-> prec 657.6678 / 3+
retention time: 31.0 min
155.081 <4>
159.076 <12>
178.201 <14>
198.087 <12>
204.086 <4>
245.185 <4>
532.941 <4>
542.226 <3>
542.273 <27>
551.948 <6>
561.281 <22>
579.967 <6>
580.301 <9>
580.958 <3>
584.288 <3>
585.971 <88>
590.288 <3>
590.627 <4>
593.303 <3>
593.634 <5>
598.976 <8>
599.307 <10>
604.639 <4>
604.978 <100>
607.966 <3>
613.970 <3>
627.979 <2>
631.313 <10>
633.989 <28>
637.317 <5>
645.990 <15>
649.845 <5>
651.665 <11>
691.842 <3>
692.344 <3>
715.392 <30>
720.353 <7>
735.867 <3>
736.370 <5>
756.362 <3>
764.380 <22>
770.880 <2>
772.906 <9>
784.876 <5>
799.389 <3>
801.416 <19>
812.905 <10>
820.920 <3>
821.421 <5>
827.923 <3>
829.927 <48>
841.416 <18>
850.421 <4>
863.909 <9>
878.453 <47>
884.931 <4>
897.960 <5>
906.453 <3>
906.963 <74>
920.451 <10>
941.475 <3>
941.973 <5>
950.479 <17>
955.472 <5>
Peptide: ASGPGGDGAERTARKADELL - almost certain, 99%
Modifications: none
Chemical formula: C80H135N27O31
Monoisotopic mass: 1969.9817 Da
Precursor mass error: -0.1 ppm
Intensity explained: 66%
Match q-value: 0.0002
Source protein: Uncharacterized protein (LOC112281944, A9RJU4)
Residues: 86-105
Organism: Physcomitrium patens
Precursor neutral mass: 1969.982 Da
Residues the ladder does not order: G8-D17
Identified fragments: {"155.081": "GP internal", "159.076": "b2", "198.087": "b3-H2O", "245.185": "y2", "542.226": "b7", "585.971": "y17+++", "604.978": "y18+++", "633.989": "y19+++", "651.665": "p-H2O+++", "715.392": "y13++", "772.906": "y14++", "799.389": "b17++", "801.416": "y15++", "820.920": "y16-H2O++", "821.421": "y16-NH3++", "829.927": "y16++", "863.909": "b18++", "878.453": "y17++", "897.960": "y18-H2O++", "906.963": "y18++", "920.451": "b19++", "941.475": "y19-H2O++", "941.973": "y19-NH3++", "950.479": "y19++"}

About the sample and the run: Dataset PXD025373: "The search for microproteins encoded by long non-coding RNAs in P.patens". The sample was prepared from Physcomitrium patens. Sample details: material: gametophore; extract: endogenous peptides. Take into account that no protease digestion was applied to these peptides. MS/MS on Q Exactive HF, fragmentation by HCD.